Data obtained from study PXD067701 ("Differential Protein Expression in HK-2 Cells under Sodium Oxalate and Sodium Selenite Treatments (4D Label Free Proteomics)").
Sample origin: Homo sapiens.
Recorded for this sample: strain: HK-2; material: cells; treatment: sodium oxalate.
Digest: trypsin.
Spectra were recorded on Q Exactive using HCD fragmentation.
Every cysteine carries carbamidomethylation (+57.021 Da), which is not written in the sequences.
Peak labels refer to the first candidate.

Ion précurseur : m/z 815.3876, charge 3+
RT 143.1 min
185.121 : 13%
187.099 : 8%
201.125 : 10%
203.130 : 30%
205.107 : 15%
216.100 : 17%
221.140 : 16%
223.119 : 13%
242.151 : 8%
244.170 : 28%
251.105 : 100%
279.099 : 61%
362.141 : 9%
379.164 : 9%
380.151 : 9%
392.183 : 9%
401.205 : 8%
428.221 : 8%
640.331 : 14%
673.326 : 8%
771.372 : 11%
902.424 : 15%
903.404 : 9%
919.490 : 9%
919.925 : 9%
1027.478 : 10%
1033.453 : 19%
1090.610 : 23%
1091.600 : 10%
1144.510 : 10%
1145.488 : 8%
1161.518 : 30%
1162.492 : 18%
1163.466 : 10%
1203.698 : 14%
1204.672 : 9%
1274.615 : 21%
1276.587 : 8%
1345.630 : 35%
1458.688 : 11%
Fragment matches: a2 at 251.105, b2 at 279.099, y11 at 1345.630, y9 at 1161.518, y2 at 244.170, y10 at 1274.615, y8 at 1033.453, internal SQ at 216.100, y7 at 902.424, y5 at 640.331, y6 at 771.372, y12 at 1458.688, y9-NH3 at 1144.510, internal IS at 201.125, internal YSE-H2O at 362.141, b3 at 392.183, internal SQY at 379.164, internal YSE at 380.151, y11^2 at 673.326, internal IQ at 242.151, internal SEIA at 401.205
Best candidate: N[Deamidated]YISQYSEIAIQMMMHMQPK
Match confidence: 0.85
Next best: n/a
Matched intensity: 65%
Cleavages seen: 11 of 19
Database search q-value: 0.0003
Source protein: Prosaposin (PSAP, P07602)
Position in protein: 243-262
Observed mass: 2443.141 Da
Residues whose order the peaks leave open: N1-Y2, S4-E8, H16-Q18, P19-K20